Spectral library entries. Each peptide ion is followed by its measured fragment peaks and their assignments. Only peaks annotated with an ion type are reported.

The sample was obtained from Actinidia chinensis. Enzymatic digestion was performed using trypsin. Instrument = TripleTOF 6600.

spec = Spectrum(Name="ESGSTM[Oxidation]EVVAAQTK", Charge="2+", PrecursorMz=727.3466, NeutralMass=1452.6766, peaks=[(189.084,6.56,"a2"),(199.068,6.56,"b2-H2O"),(248.161,29.53,"y2"),(277.085,13.13,"M[Oxidation]E internal"),(358.207,9.84,"y3-H2O"),(361.143,9.84,"b4"),(376.219,29.53,"y3"),(447.253,55.97,"y4"),(518.295,100.00,"y5"),(617.363,94.65,"y6"),(662.830,13.13,"y13++"),(716.436,42.67,"y7"),(718.342,16.41,"precursor-H2O++"),(720.252,30.83,"b7-H2O"),(819.323,39.38,"b8-H2O"),(845.474,78.76,"y8"),(918.381,36.10,"b9-H2O"),(928.519,9.84,"y9-CH4SO"),(936.395,16.60,"b9"),(989.444,6.56,"b10-H2O"),(992.512,53.49,"y9"),(1060.464,9.84,"b11-H2O"),(1093.560,16.41,"y10"),(1180.603,13.14,"y11"),(1237.588,13.13,"y12")])
Posterior probability: 99%

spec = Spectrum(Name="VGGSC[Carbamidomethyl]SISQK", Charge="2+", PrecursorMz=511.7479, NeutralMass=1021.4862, peaks=[(129.101,2.32,"a2"),(145.060,1.16,"GS internal"),(147.114,5.22,"y1"),(157.097,10.82,"b2"),(214.118,1.16,"b3"),(273.154,1.74,"y5-NH3++"),(275.169,1.74,"y2"),(283.142,2.32,"b4-H2O"),(301.151,2.11,"b4"),(362.202,15.24,"y3"),(433.708,8.00,"y8++"),(453.213,2.32,"y9-H2O++"),(462.216,8.16,"y9++"),(475.289,4.67,"y4"),(502.746,9.87,"precursor-H2O++"),(503.240,5.22,"precursor-NH3++"),(548.213,1.74,"b6"),(562.320,12.22,"y5"),(643.292,4.06,"b7-H2O"),(661.300,2.32,"b7"),(722.346,15.58,"y6"),(730.314,2.32,"b8-H2O"),(791.387,1.74,"y7-H2O"),(809.366,5.98,"y7"),(848.382,2.32,"y8-H2O"),(866.403,28.77,"y8"),(876.386,1.74,"b9"),(905.412,4.64,"y9-H2O"),(923.427,100.00,"y9")])
Posterior probability: 99%

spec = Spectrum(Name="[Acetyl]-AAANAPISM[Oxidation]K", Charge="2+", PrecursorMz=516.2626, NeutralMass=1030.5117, peaks=[(185.091,85.71,"b2"),(370.168,42.86,"b4"),(381.184,28.57,"y3"),(441.207,85.71,"b5"),(591.308,100.00,"y5"),(662.362,57.14,"y6"),(776.392,57.21,"y7"),(847.435,40.07,"y8")])
Posterior probability: 99%

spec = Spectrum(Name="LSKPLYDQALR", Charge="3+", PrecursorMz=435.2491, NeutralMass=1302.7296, peaks=[(173.129,18.74,"a2"),(175.118,37.49,"y1"),(288.203,18.74,"y2"),(359.237,25.00,"y3"),(470.272,25.00,"y4-NH3"),(487.297,62.51,"y4"),(488.267,74.98,"y8++"),(552.311,37.49,"y9++"),(595.825,100.00,"y10++"),(602.324,50.00,"y5"),(702.407,19.33,"b6"),(765.395,12.50,"y6"),(817.450,13.79,"b7"),(975.531,62.51,"y8")])
Posterior probability: 99%

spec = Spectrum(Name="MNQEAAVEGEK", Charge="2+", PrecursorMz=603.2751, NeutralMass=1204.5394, peaks=[(104.052,36.82,"M immonium"),(246.095,31.56,"b2"),(315.166,10.52,"y3-H2O"),(357.124,15.78,"b3-NH3"),(462.222,42.08,"y4"),(480.735,26.30,"y9++"),(503.190,42.08,"b4"),(561.298,18.12,"y5"),(594.265,17.88,"precursor-H2O++"),(594.762,42.39,"precursor-NH3++"),(628.234,10.52,"b6-NH3"),(632.321,31.51,"y6"),(685.348,10.52,"y7-H2O"),(703.367,100.00,"y7"),(832.407,84.22,"y8"),(942.453,21.04,"y9-H2O"),(943.433,10.52,"y9-NH3"),(960.467,79.21,"y9"),(1074.499,20.30,"y10")])
Posterior probability: 99%

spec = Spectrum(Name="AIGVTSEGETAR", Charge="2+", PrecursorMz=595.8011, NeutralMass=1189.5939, peaks=[(129.102,4.10,"GV-CO internal"),(157.096,1.17,"GV internal"),(157.133,30.08,"a2"),(175.120,1.28,"y1"),(185.127,11.18,"b2"),(240.137,1.47,"GVT-H2O internal"),(242.150,15.93,"b3"),(258.143,1.83,"GVT internal"),(313.224,22.02,"a4"),(341.218,8.69,"b4"),(347.208,2.56,"y3"),(414.269,1.47,"a5"),(424.254,2.20,"b5-H2O"),(425.700,1.65,"y8++"),(442.263,3.48,"b5"),(533.269,8.86,"y5"),(560.289,1.10,"y11++"),(586.796,12.84,"precursor-H2O++"),(658.334,1.12,"b7"),(662.311,10.38,"y6"),(715.365,1.10,"b8"),(749.340,30.76,"y7"),(832.381,3.32,"y8-H2O"),(850.392,100.00,"y8"),(949.451,5.93,"y9"),(988.461,1.48,"y10-H2O"),(1006.479,79.10,"y10")])
Posterior probability: 99%